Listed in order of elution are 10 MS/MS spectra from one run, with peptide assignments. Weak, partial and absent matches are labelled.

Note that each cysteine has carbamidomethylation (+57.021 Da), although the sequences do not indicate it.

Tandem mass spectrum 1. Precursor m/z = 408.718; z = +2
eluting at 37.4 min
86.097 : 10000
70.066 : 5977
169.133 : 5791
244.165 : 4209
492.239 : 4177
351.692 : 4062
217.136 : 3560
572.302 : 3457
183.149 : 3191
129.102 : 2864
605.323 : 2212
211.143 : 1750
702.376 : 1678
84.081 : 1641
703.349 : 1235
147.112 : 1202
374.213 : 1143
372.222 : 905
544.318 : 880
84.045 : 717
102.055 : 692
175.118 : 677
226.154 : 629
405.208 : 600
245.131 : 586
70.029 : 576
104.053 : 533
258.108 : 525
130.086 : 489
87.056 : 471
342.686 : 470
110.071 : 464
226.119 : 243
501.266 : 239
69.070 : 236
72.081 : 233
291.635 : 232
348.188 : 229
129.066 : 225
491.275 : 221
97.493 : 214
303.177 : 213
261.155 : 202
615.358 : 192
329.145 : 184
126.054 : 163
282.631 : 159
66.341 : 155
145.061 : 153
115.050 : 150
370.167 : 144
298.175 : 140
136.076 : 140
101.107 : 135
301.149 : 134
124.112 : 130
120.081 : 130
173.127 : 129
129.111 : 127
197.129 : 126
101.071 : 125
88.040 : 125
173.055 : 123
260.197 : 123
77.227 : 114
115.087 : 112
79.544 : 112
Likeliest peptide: LMAEGAPK
How sure: 99%
Interpreted peaks: 147.11: y1, 244.17: y2, 372.22: y4, 501.27: y5, 572.30: y6, 703.35: y7, 245.13: b2, 129.10: y1-H2O, 130.09: y1-NH3, 226.15: y2-H2O, 298.18: y3-NH3, 217.14: a2, 101.07: int GA-CO, 129.07: int GA, 226.12: int GAP, 258.11: int AEG, 329.15: int AEGA, 70.07: Imm-P, 84.05: Imm-E-H2O, 84.08: Imm-K-NH3, 86.10: Imm-L/I, 101.11: Imm-K, 102.06: Imm-E, 104.05: Imm-M
Probable second peptide in the scan: IPLSGSNK [z=2] - 211.14: b2, 261.16: y2, 348.19: y3, 405.21: y4, 492.24: y5, 605.32: y6, 702.38: y7

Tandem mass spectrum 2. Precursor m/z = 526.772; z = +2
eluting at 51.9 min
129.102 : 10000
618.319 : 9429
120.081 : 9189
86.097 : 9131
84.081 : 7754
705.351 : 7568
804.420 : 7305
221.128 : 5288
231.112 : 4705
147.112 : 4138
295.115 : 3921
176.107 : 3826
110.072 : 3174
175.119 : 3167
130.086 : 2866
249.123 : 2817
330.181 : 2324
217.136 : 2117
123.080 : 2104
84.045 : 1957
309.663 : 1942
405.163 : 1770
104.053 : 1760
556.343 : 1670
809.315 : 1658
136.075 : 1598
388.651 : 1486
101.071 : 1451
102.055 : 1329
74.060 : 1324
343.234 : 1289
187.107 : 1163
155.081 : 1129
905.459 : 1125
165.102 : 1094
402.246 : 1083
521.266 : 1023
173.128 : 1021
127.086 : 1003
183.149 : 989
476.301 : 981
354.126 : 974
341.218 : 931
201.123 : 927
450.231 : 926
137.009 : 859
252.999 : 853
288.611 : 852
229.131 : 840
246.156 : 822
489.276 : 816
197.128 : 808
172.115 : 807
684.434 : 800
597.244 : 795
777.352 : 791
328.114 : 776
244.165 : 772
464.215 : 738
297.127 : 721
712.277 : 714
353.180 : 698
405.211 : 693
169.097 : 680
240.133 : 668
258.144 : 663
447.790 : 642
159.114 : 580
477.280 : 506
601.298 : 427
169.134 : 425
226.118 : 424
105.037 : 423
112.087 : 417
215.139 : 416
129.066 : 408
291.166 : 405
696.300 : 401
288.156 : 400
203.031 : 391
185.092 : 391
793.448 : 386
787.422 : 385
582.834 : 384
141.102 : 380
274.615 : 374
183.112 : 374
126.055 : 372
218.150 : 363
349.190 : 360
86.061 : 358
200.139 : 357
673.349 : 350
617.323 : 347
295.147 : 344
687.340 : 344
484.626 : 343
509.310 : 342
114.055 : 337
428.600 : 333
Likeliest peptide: FTVSPASTSR
How sure: 99%
Interpreted peaks: 175.12: y1, 450.23: y4, 521.27: y5, 618.32: y6, 309.66: y6(2+), 705.35: y7, 353.18: y7(2+), 804.42: y8, 905.46: y9, 249.12: b2, 601.30: y6-NH3, 687.34: y7-H2O, 231.11: b2-H2O, 330.18: b3-H2O, 221.13: a2, 288.16: int TVS, 74.06: Imm-T, 112.09: Imm-R-NH3, 120.08: Imm-F

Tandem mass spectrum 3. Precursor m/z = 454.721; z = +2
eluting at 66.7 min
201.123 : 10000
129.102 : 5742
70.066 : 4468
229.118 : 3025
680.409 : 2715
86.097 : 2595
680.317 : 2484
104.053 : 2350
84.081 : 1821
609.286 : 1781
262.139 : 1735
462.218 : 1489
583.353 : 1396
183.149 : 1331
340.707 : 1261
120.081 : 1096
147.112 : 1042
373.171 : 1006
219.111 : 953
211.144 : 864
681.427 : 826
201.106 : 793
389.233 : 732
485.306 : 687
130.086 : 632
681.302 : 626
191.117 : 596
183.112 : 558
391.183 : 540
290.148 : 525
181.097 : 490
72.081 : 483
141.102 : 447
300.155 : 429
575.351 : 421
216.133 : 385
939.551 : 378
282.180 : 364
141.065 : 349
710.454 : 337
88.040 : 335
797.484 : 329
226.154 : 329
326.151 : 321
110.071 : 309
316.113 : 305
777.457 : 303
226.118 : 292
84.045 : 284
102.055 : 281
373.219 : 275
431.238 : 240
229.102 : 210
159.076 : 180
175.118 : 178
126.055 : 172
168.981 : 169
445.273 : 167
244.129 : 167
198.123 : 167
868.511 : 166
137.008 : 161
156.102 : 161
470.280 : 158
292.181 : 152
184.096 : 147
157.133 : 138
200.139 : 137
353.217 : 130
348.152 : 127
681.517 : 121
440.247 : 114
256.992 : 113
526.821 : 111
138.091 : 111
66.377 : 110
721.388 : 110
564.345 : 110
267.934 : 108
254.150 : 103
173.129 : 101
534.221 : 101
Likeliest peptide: DLAFAEDK
How sure: 99%
Interpreted peaks: 147.11: y1, 262.14: y2, 391.18: y3, 462.22: y4, 609.29: y5, 680.32: y6, 229.12: b2, 300.16: b3, 129.10: y1-H2O, 130.09: y1-NH3, 244.13: y2-H2O, 373.17: y3-H2O, 88.04: a1, 201.12: a2, 191.12: int AF-CO, 219.11: int AF, 290.15: int AFA, 316.11: int AED, 348.15: int FAE, 84.05: Imm-E-H2O, 84.08: Imm-K-NH3, 86.10: Imm-L/I, 102.06: Imm-E, 120.08: Imm-F

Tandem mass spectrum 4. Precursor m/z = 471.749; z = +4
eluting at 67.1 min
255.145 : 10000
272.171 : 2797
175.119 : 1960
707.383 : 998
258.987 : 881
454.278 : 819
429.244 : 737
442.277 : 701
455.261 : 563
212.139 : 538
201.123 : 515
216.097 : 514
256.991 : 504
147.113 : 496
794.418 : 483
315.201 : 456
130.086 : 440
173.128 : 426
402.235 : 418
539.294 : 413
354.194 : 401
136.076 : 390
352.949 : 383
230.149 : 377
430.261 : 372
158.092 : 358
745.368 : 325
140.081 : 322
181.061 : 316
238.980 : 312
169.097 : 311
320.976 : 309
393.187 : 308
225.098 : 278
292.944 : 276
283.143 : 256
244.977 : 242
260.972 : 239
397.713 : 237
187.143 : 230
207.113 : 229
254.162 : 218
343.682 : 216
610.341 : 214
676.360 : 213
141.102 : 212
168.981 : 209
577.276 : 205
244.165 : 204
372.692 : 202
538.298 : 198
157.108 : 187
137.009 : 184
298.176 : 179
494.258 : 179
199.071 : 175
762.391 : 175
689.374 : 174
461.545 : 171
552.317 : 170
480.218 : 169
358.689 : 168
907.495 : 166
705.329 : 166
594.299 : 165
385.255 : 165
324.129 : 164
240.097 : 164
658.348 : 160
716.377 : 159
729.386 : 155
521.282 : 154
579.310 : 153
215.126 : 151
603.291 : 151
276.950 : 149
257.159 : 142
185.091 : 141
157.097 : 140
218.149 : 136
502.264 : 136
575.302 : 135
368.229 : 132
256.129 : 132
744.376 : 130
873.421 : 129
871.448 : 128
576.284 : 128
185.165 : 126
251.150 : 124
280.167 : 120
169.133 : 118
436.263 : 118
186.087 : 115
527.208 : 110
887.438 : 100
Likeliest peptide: SQQQLHSPALSPAHSPAK
How sure: 99%
Interpreted peaks: 147.11: y1, 218.15: y2, 315.20: y3, 402.24: y4, 539.29: y5, 707.38: y7, 354.19: y7(2+), 794.42: y8, 397.71: y8(2+), 907.50: y9, 538.30: y11(2+), 216.10: b2, 130.09: y1-NH3, 201.12: y2-NH3, 298.18: y3-NH3, 521.28: y5-H2O, 689.37: y7-H2O, 199.07: b2-NH3, 705.33: b6-NH3

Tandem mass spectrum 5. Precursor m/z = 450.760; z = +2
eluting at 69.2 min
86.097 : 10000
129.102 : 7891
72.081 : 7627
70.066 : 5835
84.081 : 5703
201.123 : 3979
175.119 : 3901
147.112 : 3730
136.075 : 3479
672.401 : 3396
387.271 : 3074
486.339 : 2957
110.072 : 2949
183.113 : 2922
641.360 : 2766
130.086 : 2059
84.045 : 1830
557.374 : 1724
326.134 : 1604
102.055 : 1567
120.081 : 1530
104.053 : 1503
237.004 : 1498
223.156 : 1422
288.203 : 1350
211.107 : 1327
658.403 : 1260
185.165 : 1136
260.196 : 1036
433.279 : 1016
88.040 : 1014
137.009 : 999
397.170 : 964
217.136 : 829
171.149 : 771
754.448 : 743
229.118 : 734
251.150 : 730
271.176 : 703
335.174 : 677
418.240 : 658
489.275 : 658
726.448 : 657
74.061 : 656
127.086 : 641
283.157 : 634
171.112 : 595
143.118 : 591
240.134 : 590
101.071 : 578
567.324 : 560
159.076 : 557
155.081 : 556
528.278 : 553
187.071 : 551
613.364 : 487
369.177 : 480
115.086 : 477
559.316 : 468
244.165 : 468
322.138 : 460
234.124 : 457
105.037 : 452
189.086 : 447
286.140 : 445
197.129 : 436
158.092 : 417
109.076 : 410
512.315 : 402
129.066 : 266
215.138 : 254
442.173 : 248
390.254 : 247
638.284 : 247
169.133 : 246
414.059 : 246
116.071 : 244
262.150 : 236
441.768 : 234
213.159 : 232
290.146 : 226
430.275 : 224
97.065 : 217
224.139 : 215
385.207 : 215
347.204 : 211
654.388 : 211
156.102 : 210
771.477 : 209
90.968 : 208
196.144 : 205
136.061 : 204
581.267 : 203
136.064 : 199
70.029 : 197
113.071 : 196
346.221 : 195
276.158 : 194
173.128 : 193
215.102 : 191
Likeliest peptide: EVDAVVLR
How sure: 99%
Interpreted peaks: 175.12: y1, 288.20: y2, 387.27: y3, 486.34: y4, 557.37: y5, 672.40: y6, 771.48: y7, 229.12: b2, 158.09: y1-NH3, 271.18: y2-NH3, 654.39: y6-H2O, 754.45: y7-NH3, 211.11: b2-H2O, 326.13: b3-H2O, 397.17: b4-H2O, 102.06: a1, 201.12: a2, 286.14: int VDA, 385.21: int VDAV, 72.08: Imm-V, 84.05: Imm-E-H2O, 86.10: Imm-L/I, 88.04: Imm-D

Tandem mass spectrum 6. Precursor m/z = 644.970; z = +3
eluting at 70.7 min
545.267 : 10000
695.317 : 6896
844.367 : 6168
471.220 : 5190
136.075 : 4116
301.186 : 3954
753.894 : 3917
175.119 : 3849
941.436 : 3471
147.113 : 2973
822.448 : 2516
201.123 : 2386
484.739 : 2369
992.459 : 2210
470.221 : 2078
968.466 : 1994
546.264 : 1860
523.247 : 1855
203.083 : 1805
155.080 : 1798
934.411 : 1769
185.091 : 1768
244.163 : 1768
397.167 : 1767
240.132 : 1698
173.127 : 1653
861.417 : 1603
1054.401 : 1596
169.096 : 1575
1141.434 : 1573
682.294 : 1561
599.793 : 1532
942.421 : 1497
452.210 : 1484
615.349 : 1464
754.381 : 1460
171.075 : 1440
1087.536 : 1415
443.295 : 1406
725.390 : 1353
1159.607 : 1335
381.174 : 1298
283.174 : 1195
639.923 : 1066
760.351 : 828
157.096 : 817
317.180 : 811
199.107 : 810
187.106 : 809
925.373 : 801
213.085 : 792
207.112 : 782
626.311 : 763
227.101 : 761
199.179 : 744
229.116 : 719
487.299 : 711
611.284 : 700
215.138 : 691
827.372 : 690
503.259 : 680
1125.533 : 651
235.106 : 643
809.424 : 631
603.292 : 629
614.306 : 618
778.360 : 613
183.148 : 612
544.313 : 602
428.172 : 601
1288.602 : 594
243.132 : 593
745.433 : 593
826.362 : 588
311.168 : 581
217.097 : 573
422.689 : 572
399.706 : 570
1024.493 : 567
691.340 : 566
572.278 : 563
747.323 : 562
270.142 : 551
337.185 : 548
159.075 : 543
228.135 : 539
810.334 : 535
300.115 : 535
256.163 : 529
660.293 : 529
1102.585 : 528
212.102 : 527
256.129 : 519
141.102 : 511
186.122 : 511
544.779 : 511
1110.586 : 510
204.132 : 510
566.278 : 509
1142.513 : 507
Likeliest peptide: APAAPDPASVDPPSDPSADR
How sure: 99%
Interpreted peaks: 175.12: y1, 545.27: y5, 660.29: y6, 747.32: y7, 844.37: y8, 422.69: y8(2+), 941.44: y9, 471.22: y9(2+), 169.10: b2, 240.13: b3, 311.17: b4, 523.25: b6, 691.34: b8, 778.36: b9, 992.46: b11, 826.36: y8-H2O, 760.35: b9-H2O, 141.10: a2, 283.17: a4, 256.13: int PAS, 300.12: int PSD, 337.19: int PAAP, 381.17: int APDP, 397.17: int DPPS, 452.21: int PAAPD, 470.22: int PASVD
Probable second peptide in the scan: FSEDDPEYMR [z=2] - 235.11: b2, 695.32: y5, 810.33: y6, 1054.40: y8, 1141.43: y9

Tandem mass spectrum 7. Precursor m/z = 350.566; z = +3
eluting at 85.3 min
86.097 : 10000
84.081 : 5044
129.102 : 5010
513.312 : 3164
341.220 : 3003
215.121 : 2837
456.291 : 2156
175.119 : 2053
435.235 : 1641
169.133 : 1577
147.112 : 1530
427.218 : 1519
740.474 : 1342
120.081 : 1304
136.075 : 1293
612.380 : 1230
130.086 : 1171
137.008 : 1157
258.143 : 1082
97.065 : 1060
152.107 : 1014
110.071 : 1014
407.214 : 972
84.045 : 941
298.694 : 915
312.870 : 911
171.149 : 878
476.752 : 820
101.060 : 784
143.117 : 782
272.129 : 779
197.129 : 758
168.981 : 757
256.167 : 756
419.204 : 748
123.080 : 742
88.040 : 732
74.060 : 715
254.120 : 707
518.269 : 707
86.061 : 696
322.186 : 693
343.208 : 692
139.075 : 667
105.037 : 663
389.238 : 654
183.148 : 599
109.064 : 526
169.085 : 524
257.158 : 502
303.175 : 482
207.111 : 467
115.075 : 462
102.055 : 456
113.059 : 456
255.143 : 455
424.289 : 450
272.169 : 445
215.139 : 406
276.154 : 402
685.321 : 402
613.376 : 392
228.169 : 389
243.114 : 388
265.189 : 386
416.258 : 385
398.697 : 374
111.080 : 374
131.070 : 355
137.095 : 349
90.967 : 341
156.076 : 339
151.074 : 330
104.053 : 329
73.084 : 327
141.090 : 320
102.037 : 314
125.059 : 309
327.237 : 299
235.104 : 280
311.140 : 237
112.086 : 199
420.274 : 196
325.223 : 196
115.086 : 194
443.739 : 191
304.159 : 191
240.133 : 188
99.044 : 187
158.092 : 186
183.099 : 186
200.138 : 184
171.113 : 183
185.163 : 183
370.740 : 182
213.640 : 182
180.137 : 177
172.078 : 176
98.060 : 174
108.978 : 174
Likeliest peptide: LPVKVPLQR
How sure: 99%
Interpreted peaks: 175.12: y1, 303.18: y2, 416.26: y3, 513.31: y4, 257.16: y4(2+), 612.38: y5, 740.47: y6, 370.74: y6(2+), 420.27: y7(2+), 312.87: y8(3+), 158.09: y1-NH3, 183.15: a2, 325.22: int PVK, 327.24: int VKV, 424.29: int PVKV, 84.05: Imm-Q-NH3, 84.08: Imm-K-NH3, 86.10: Imm-L/I, 112.09: Imm-R-NH3

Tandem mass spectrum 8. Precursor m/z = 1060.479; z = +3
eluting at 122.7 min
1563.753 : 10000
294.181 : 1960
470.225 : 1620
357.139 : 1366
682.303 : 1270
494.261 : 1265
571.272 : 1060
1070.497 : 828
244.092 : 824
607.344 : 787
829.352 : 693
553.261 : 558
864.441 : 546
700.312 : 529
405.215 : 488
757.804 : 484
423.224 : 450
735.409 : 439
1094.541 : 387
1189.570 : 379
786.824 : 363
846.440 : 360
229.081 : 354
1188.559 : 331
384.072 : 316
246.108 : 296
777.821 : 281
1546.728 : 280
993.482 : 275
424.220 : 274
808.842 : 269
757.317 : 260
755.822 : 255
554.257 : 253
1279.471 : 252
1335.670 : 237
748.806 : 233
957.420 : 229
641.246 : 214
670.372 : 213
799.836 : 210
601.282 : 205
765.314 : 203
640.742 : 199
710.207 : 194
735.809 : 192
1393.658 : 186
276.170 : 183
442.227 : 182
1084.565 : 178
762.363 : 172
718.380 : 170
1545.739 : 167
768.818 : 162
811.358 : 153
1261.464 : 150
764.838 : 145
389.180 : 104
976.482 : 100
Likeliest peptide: SMMQSLSQNPDLAAQM[Oxidation]QNPDTLSAMSNPR
How sure: 40%
Other contenders: SMM[Oxidation]QSLSQNPDLAAQMQNPDTLSAMSNPR [10%]; SM[Oxidation]MQSLSQNPDLAAQMQNPDTLSAMSNPR [5%]
Interpreted peaks (best match): 762.36: y7, 976.48: y9, 1188.56: y11, 1546.73: y28(2+), 765.31: b7, 1189.57: y11 M+1

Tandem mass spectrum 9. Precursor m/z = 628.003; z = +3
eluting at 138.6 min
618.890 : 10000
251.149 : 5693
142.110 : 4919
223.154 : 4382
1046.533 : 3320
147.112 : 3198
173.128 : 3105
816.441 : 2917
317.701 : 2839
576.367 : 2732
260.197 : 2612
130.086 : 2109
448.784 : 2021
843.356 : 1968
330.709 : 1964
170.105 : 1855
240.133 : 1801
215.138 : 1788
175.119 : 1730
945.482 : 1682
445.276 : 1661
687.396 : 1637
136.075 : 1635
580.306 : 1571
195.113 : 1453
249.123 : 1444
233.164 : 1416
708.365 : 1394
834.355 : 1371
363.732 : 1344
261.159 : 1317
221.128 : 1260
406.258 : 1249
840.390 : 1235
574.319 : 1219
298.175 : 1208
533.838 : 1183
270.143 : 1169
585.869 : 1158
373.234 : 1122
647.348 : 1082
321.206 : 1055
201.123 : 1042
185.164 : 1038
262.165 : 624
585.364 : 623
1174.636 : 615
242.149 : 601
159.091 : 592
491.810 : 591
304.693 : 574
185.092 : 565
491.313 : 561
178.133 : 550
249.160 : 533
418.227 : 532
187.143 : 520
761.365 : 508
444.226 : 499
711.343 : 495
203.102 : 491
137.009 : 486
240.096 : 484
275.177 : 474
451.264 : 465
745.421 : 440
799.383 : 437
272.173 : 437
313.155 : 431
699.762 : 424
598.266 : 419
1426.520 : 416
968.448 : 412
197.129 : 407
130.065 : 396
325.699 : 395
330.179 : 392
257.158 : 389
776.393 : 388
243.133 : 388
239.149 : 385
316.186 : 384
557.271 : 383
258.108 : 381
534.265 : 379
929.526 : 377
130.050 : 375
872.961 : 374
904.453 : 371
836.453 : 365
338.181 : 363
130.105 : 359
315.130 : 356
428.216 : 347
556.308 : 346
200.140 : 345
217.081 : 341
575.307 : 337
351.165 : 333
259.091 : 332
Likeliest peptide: HLSLEQKTEELEGQIK
How sure: 99%
Interpreted peaks: 147.11: y1, 260.20: y2, 445.28: y4, 574.32: y5, 687.40: y6, 816.44: y7, 945.48: y8, 1046.53: y9, 1174.64: y10, 872.96: y15(2+), 251.15: b2, 338.18: b3, 451.26: b4, 580.31: b5, 708.37: b6, 836.45: b7, 130.09: y1-NH3, 556.31: y5-H2O, 223.15: a2, 315.13: int EGQ

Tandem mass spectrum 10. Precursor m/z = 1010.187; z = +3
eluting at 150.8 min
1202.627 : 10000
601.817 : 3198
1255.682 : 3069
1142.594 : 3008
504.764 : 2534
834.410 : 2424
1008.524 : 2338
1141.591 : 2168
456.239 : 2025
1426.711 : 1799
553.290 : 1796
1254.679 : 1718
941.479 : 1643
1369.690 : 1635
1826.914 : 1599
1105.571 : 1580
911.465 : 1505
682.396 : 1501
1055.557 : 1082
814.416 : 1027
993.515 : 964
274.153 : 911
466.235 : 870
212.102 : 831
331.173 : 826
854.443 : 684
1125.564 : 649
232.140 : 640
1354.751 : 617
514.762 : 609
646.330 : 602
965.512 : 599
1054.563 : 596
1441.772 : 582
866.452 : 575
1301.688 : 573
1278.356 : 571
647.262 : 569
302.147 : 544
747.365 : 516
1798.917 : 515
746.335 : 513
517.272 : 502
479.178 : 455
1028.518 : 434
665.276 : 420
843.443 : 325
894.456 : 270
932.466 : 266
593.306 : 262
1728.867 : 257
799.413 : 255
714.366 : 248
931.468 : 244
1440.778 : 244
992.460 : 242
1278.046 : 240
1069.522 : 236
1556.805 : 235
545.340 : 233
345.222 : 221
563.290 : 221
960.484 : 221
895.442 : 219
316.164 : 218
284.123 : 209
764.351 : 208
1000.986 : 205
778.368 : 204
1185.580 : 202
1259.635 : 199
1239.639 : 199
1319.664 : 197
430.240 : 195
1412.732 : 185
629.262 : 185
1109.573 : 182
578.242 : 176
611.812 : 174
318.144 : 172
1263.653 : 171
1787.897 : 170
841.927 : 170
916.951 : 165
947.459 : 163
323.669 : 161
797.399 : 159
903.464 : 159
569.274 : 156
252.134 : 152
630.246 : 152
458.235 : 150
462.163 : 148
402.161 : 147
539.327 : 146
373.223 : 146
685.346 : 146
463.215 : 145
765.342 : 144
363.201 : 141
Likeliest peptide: GPYPPGPPAPPPPFGPGFVPPPPPAPYGPGR
How sure: 90%
Other contenders: PGYPPGPPAPPPPFGPGFVPPPPPAPYGPGR [5%]
Interpreted peaks (best match): 232.14: y2, 646.33: y6, 323.67: y6(2+), 814.42: y8, 911.47: y9, 456.24: y9(2+), 1008.52: y10, 504.76: y10(2+), 1105.57: y11, 553.29: y11(2+), 1202.63: y12, 601.82: y12(2+), 1301.69: y13, 318.14: b3, 569.27: b6, 834.41: b9, 931.47: b10, 1028.52: b11, 1125.56: b12, 1369.69: b14, 1426.71: b15, 1826.91: b19, 797.40: y8-NH3, 593.31: y12-NH3(2+), 895.44: y18-NH3(2+), 903.46: a10, 1798.92: a19, 212.10: int GPG, 252.13: int PPG, 302.15: int PFG, 363.20: int PPAP, 517.27: int PPGPPA, 932.47: b10 M+1

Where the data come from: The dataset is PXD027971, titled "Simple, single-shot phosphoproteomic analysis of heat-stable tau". The study covers Macaca mulatta and Rattus norvegicus. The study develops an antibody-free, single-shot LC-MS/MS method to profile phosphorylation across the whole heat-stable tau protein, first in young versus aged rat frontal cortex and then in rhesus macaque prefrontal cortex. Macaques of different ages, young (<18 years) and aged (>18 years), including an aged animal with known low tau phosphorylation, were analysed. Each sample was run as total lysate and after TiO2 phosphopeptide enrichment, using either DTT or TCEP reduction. The sample: material: dorsolateral prefrontal cortex; time: 19.5 years of age; age group: aged, low tau phosphorylation; extract: heat-stable fraction, total lysate (unenriched). Digest: trypsin. Instrument: Q Exactive.